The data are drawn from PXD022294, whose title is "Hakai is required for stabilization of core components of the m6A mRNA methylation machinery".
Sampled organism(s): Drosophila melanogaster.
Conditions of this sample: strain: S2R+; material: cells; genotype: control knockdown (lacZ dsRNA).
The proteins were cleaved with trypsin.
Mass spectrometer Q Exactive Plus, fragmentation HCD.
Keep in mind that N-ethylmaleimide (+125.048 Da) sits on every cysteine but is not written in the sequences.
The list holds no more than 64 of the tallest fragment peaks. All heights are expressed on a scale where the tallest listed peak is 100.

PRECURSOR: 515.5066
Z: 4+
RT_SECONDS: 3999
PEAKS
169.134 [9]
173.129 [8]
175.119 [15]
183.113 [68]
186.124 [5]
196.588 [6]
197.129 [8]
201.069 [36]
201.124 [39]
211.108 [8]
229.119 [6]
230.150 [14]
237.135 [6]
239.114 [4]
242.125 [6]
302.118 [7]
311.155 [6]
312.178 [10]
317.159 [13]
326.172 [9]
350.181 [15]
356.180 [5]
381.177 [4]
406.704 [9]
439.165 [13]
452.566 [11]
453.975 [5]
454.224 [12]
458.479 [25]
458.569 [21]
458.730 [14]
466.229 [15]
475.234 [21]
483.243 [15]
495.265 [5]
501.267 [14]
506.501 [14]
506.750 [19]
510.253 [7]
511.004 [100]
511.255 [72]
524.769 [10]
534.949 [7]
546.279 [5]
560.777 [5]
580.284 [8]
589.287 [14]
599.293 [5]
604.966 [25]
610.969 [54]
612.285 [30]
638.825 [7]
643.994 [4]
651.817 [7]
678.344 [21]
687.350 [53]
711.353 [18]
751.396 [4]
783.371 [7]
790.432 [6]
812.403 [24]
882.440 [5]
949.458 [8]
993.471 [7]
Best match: EVCTKPVEVHTVEGNHR (prob. 0.99)
Formula: C87H139N27O29S
Error: +1.0 ppm
Backbone bonds with an ion: 15 of 16
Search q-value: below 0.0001
Precursor neutral mass: 2057.997 Da
Residues whose order the peaks leave open: G14-N15
Explained peaks:
169.134 → internal-PV-CO
175.119 → y1
197.129 → internal-PV
201.124 → a2
211.108 → b2-H2O
229.119 → b2
230.150 → internal-TK
237.135 → internal-VH
239.114 → internal-HT
242.125 → y4²⁺
312.178 → y2
317.159 → y8³⁺
326.172 → internal-PVE
350.181 → y9³⁺
356.180 → y6²⁺
406.704 → y7²⁺
439.165 → b3-H2O
458.479 → y15⁴⁺
458.569 → y12³⁺
458.730 → y15⁴⁺+i
466.229 → y8-H2O²⁺
475.234 → y8²⁺
483.243 → y4
501.267 → y13³⁺
511.004 → precursor-H2O⁴⁺
511.255 → precursor-NH3⁴⁺
524.769 → y9²⁺
534.949 → y14³⁺
580.284 → y10-H2O²⁺
589.287 → y10²⁺
610.969 → y15³⁺
612.285 → y5
638.825 → y11²⁺
643.994 → y16³⁺
678.344 → y12-H2O²⁺
687.350 → y12²⁺
711.353 → y6
751.396 → y13²⁺
783.371 → b6
812.403 → y7
882.440 → b7
949.458 → y8
993.471 → b8-H2O